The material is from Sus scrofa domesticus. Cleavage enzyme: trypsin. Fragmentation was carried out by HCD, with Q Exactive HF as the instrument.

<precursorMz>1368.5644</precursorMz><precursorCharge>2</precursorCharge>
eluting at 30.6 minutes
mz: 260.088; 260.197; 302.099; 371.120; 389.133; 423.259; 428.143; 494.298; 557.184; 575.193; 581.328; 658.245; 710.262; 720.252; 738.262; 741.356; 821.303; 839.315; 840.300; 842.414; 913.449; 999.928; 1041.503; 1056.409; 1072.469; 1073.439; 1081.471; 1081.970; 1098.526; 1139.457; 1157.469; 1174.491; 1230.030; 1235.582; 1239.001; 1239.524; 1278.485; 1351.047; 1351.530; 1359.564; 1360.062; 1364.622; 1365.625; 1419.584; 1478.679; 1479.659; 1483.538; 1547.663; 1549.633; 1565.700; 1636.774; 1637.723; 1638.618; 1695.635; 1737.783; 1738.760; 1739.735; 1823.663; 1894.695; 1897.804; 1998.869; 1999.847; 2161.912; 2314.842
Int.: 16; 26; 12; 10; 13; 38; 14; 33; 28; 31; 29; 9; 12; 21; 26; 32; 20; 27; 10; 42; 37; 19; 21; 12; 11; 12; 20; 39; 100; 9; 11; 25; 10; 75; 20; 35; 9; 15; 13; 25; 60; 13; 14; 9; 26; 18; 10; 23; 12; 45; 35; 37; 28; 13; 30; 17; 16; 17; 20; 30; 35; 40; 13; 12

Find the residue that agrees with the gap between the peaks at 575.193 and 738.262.
The spacing of 163.069 matches tyrosine (Y), whose residue mass is 163.063.

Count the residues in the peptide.
25 residues.

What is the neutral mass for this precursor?
2735.114 Da, which is the difference m/z − 1.00728 multiplied by 2.

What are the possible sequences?
SGDEGEYTC(+57.02)TASNEHGQATC(+57.02)SAYLK [very strong]

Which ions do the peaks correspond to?
1098.526: y10; 1235.582: y11; 1360.062: parent-NH3²⁺; 1565.700: y14; 842.414: y7; 1081.970: y19²⁺ 13C; 423.259: y3; 913.449: y8; 1998.869: y18; 494.298: y4; 741.356: y6; 575.193: b6; 1737.783: y16; 1897.804: y17; 581.328: y5; 557.184: b6-H2O; 1638.618: b15; 839.315: b8; 1478.679: y13; 738.262: b7; 260.197: y2; 1174.491: y21²⁺; 1359.564: parent-H2O²⁺; 1547.663: y14-H2O; 720.252: b7-H2O; 1041.503: y9; 821.303: b8-H2O; 1081.471: y19²⁺; 1894.695: b18; 1239.001: y22²⁺; 999.928: y18²⁺; 1823.663: b17; 260.088: b3; 428.143: b5-H2O; 1365.625: y12 13C; 2161.912: y19; 1364.622: y12; 389.133: b4; 1695.635: b16; 710.262: a7; 302.099: int(GDE); 1072.469: y19-H2O²⁺; 371.120: b4-H2O; 1483.538: b14-H2O; 1230.030: y22-H2O²⁺

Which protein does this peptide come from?
Titin (A0A8D0P1X1), residues 3640 to 3664 (not unique: other genes encoding it, 17).

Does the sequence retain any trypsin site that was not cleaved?
None present.

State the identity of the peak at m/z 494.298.
The peak at m/z 494.298 is the ion y4, which here means the last 4 residues (AYLK), charge 1+.

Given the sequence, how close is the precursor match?
Theory gives m/z 1368.5610; the error is then +2.5 ppm.